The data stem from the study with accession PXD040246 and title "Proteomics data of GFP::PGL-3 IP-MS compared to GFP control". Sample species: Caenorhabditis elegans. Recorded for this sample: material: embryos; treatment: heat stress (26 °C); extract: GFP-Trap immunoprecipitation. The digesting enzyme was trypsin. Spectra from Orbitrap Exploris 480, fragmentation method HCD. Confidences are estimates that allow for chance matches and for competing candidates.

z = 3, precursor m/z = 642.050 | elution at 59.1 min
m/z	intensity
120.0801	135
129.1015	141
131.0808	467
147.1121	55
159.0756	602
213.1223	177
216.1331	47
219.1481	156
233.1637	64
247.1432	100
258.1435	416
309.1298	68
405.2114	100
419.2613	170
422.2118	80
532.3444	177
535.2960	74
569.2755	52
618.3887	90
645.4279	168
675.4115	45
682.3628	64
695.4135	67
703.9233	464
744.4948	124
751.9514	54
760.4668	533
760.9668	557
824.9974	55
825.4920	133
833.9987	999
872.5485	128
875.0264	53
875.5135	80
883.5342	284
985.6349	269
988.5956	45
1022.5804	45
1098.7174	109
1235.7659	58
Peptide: SAVFLGNHIIQVLLGSKK, probability 0.99
Mods: none; Formula: C89H150N24O23; Bonds covered: 14 of 17; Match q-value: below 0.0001; From protein: Guanyl-specific ribonuclease pgl-1 (pgl-1, Q9TZQ3); Position in protein: 307-324; Observed mass: 1923.128 Da
Peak identities:
120.0801	135	immonium F
129.1015	141	y1-H2O
131.0808	467	a2
147.1121	55	y1
159.0756	602	b2
213.1223	177	?
216.1331	47	int SK
219.1481	156	int VF-CO
233.1637	64	?
247.1432	100	int VF
258.1435	416	b3
309.1298	68	int GNH
405.2114	100	b4
419.2613	170	y4
422.2118	80	int LGNH
532.3444	177	y5
535.2960	74	?
569.2755	52	?
618.3887	90	y11++
645.4279	168	y6
675.4115	45	y12++
682.3628	64	?
695.4135	67	y13-NH3++
703.9233	464	y13++
744.4948	124	y7
751.9514	54	y14-NH3++
760.4668	533	y14++
760.9668	557	y14++ isotope
824.9974	55	y15-H2O++
825.4920	133	y15-NH3++
833.9987	999	y15++
872.5485	128	y8
875.0264	53	y16-NH3++
875.5135	80	?
883.5342	284	y16++
985.6349	269	y9
988.5956	45	?
1022.5804	45	?
1098.7174	109	y10
1235.7659	58	y11